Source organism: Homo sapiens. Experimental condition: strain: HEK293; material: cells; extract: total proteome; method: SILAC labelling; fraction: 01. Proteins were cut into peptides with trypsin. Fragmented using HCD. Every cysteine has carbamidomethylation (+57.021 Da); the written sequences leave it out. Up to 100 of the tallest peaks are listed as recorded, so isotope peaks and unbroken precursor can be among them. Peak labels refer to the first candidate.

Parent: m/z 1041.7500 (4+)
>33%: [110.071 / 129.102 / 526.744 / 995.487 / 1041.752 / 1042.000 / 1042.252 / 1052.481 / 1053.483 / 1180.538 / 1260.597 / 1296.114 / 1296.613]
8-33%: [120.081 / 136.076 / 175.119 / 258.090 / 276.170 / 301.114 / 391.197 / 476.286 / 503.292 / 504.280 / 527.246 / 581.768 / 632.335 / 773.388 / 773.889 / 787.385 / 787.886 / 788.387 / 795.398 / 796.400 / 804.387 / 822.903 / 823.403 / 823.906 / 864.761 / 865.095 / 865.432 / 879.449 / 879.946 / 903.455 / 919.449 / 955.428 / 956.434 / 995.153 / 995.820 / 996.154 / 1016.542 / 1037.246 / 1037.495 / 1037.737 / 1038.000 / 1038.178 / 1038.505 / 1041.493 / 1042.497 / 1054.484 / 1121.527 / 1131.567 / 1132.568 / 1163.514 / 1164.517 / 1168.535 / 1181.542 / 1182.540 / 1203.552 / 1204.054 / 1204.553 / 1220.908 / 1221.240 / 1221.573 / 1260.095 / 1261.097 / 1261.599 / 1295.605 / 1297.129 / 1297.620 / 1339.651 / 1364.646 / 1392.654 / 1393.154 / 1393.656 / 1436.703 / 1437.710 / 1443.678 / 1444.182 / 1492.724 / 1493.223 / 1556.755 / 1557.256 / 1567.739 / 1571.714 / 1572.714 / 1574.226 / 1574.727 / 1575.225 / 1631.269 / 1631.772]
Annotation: 175.119 is y1 +R; 503.292 is y4 +TIN; 632.335 is y5 +E; 795.398 is y6 +Y; 955.428 is y7 +C; 1052.481 is y8 +P; 526.744 is y8^2+; 1180.538 is y9 +Q; 1571.714 is y12 +YLD; 1203.552 is y19^2+; 1260.095 is y20^2+ +L; 1295.605 is y21^2+ +A; 1392.654 is y23^2+ +GH; 276.170 is b2 +KF; 391.197 is b3 +D; 504.280 is b4 +L; 804.387 is b7 +GQD; 903.455 is b8 +V; 1016.542 is b9 +I; 1131.567 is b10 +D; 1436.703 is b13 +FTG; 787.385 is b14^2+ +H; 822.903 is b15^2+ +A; 879.449 is b16^2+ +L; 864.761 is b23^3+; 995.153 is b26^3+ +YLD; 1163.514 is y9-NH3; 581.768 is y9-H2O^2+; 476.286 is a4; 1037.246 is p-NH3^4+; 1041.493 is p^4+; 258.090 is int. PC; 301.114 is int. GQD; 110.071 is H immonium; 120.081 is F immonium; 136.076 is Y immonium; 527.246 is y8^2+ 13C; 787.886 is b14^2+ 13C; 788.387 is b14^2+ 13C2; 796.400 is y6 13C; 823.403 is b15^2+ 13C; 823.906 is b15^2+ 13C2; 865.095 is b23^3+ 13C; 865.432 is b23^3+ 13C2; 879.946 is b16^2+ 13C; 956.434 is y7 13C; 995.487 is b26^3+ 13C; 995.820 is b26^3+ 13C2; 996.154 is b26^3+ 13C3; 1037.495 is p-NH3^4+ 13C; 1037.737 is p-NH3^4+ 13C2; 1041.752 is p^4+ 13C; 1042.000 is p^4+ 13C2; 1042.252 is p^4+ 13C3; 1053.483 is y8 13C; 1054.484 is y8 13C2; 1132.568 is b10 13C; 1164.517 is y9-NH3 13C; 1181.542 is y9 13C; 1182.540 is y9 13C2; 1204.054 is y19^2+ 13C; 1204.553 is y19^2+ 13C2; 1260.597 is y20^2+ 13C; 1261.097 is y20^2+ 13C2; 1261.599 is y20^2+ 13C3; 1296.114 is y21^2+ 13C; 1296.613 is y21^2+ 13C2; 1393.154 is y23^2+ 13C; 1393.656 is y23^2+ 13C2; 1437.710 is b13 13C; 1572.714 is y12 13C
Rank 1: KFDLGQDVIDFTGHALALYRTDDYLDQPCYETINR selected as M+1
Probability: 90%
Elemental formula: C185H276N48O60S; Matched intensity: 79%; Bond coverage: 20 of 34; From protein: Rab GDP dissociation inhibitor beta (GDI2, P50395); Position in protein: 174-208; Observed mass: 4162.971 Da (M+1 peak); Order not shown by the fragments: K1-F2, G5-D7, F11-T12, A17-D23, Y24-D26, T32-N34